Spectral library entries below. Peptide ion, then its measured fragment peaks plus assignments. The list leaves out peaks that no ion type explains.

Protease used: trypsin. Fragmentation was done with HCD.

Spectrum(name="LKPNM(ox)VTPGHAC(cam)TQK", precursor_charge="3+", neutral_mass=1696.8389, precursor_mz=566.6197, data=[(110.0711, 8, "Imm-H"), (129.1021, 100, "y1-H2O"), (242.1856, 8, "b2"), (359.1389, 12, "int PNM(ox)"), (486.2283, 10, "y13+++"), (528.9255, 4, "y14+++"), (536.2474, 4, "y4"), (607.2878, 6, "y5"), (623.2920, 4, "y11++"), (680.3127, 5, "y12++"), (719.8300, 3, "y13-H2O++"), (744.3490, 4, "y6"), (898.4196, 41, "y8"), (999.4689, 6, "y9"), (1098.5267, 4, "y10"), (1392.6635, 12, "y13-CH4SO"), (1456.6670, 39, "y13")])
Certainty: 99%

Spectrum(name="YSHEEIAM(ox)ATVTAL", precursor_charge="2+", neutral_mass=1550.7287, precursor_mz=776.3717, data=[(110.0712, 11, "Imm-H"), (132.1018, 21, "y1"), (145.0970, 44, "int AT-CO"), (173.0920, 100, "int AT"), (173.1283, 21, "int TV-CO"), (201.1232, 18, "int TV"), (203.1389, 34, "y2"), (219.0799, 17, "int AM(ox)"), (304.1865, 26, "y3"), (388.1643, 13, "b3"), (489.2062, 40, "b8++"), (517.2072, 15, "b4"), (524.7250, 30, "b9++"), (566.2429, 62, "b10-H2O++"), (575.2499, 35, "b10++"), (646.2458, 32, "b5"), (666.3003, 16, "b12-H2O++"), (675.3087, 17, "b12++"), (759.3337, 47, "b6"), (830.3679, 54, "b7"), (913.4062, 14, "b8-CH4SO"), (977.4041, 55, "b8"), (1048.4388, 61, "b9"), (1131.4773, 69, "b10-H2O"), (1149.4813, 28, "b10"), (1230.5492, 19, "b11-H2O")])
Certainty: 99%

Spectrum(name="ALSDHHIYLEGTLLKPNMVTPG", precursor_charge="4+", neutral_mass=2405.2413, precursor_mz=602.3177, data=[(136.0757, 5, "Imm-Y"), (157.1338, 8, "a2"), (173.0923, 100, "y2"), (185.1285, 3, "b2"), (212.1042, 4, "int PN"), (274.1398, 8, "y3"), (343.1444, 10, "int PNM"), (525.7746, 3, "b9++"), (618.8010, 4, "b11++"), (725.8777, 4, "b13++"), (774.3995, 10, "b7"), (937.4590, 6, "b8"), (1050.5471, 5, "b9"), (1179.5841, 12, "b10"), (1319.6505, 13, "b12-H2O"), (1337.6542, 7, "b12"), (1432.7249, 4, "b13-H2O"), (1563.8156, 5, "b14"), (1902.9971, 4, "b17"), (2034.0802, 7, "b18")])
Certainty: 99%